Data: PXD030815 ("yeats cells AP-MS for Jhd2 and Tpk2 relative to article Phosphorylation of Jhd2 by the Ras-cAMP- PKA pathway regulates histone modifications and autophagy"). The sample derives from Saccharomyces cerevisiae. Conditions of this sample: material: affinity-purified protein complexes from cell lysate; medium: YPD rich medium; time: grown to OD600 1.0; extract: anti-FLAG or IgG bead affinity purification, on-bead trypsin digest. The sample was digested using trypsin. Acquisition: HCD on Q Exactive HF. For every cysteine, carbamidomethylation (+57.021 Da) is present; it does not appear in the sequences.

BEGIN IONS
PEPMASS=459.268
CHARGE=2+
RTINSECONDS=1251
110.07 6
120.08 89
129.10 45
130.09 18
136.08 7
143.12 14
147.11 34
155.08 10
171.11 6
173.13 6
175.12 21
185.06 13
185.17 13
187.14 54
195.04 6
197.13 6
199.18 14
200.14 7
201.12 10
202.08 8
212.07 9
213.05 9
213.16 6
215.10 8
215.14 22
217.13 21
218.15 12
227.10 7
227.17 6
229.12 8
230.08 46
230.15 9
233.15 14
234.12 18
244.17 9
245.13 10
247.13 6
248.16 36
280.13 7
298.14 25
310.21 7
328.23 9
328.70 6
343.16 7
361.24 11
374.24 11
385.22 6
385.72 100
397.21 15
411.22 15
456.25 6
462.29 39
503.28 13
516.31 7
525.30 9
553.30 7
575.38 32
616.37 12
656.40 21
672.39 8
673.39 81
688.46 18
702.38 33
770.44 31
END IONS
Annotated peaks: 147.11 y1 +K, 248.16 y2 +T, 361.24 y3 +I, 462.29 y4 +T, 575.38 y5 +L, 688.46 y6 +L, 230.08 b2 +DN, 343.16 b3 +L, 456.25 b4 +L, 129.10 y1-H2O, 130.09 y1-NH3, 230.15 y2-H2O, 212.07 b2-H2O, 213.05 b2-NH3, 202.08 a2, 310.21 int LLT-H2O, 328.23 int LLT
ID: DNLLTITK
Conf.: high
Theoretical neutral mass: 916.5229 Da
Organism: Saccharomyces cerevisiae
Measured neutral mass: 916.521 Da
Specificity: one end was not made by the enzyme
Order taken from the database: D1-N2